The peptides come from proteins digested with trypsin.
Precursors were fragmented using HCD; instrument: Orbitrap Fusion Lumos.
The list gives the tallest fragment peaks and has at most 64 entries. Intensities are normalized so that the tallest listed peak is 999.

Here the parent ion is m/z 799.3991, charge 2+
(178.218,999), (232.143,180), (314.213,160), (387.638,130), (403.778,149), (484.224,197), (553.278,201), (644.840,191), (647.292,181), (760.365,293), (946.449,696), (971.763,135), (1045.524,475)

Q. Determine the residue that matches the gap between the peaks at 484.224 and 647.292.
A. Here the gap is 163.068, a match for tyrosine (Y) with its residue mass of 163.063.

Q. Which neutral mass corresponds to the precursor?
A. Taking the proton mass 1.00728 off the m/z and then multiplying by 2 gives 1596.784 Da.

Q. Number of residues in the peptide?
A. The peptide is 11 residues long.

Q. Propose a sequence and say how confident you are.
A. YFK(gg)VWLYHDGR
Estimated confidence: very strong, 99%

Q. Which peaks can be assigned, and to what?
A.
* 232.143 = y(2)
* 484.224 = y(4)
* 553.278 = b(3)
* 647.292 = y(5)
* 760.365 = y(6)
* 946.449 = y(7)
* 1045.524 = y(8)

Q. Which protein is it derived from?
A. Carnitine O-palmitoyltransferase 1, liver isoform (CPT1A, P50416), residues 342 to 352.